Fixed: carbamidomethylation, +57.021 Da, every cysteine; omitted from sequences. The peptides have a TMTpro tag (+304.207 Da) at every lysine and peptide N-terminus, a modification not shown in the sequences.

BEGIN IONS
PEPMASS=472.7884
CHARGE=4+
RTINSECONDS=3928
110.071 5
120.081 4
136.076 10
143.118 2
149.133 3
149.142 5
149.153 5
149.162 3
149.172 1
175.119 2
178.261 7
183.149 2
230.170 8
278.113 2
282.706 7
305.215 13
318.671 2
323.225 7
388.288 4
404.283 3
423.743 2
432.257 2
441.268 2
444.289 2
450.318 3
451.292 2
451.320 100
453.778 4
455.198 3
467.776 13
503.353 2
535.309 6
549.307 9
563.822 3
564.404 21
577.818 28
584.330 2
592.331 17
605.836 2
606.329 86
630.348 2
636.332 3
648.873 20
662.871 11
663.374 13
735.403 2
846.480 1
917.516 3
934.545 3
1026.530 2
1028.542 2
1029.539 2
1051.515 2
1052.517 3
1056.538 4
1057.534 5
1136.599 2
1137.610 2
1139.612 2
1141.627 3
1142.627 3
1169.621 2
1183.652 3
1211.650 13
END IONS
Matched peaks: 451.32: y1 +K | 564.40: y2 +L | 282.71: y2++ | 432.26: b5++ | 934.55: b6 +A | 467.78: b6++ | 549.31: b7++ +Y | 577.82: b8++ +G | 1211.65: b9 +G | 606.33: b9++ | 662.87: b10++ +L | 846.48: b5-NH3 | 423.74: b5-NH3++ | 917.52: b6-NH3 | 1137.61: b8-NH3 | 1183.65: a9 | 278.11: YGG internal | 120.08: imm(F) | 136.08: imm(Y) | 305.22: cleaved tag | 663.37: b10++ iso1
Candidate: RTPFGAYGGLLK
Confidence: very strong, 99%
Could also be: -
Modifications: only the fixed ones; Elemental formula: C76[13C]14H144N18[15N]4O21; Calculated mass: 1887.1227 Da; Error: +0.9 ppm; Backbone bonds with an ion: 7 of 11; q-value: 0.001; Source protein: 3-ketoacyl-CoA thiolase, mitochondrial (Acaa2, Q8BWT1); Order taken from the database: R1-G5

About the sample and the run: Taxonomy: Mus musculus. The protein sample was treated with trypsin for digestion. Recorded with HCD fragmentation (instrument: Orbitrap Fusion Lumos).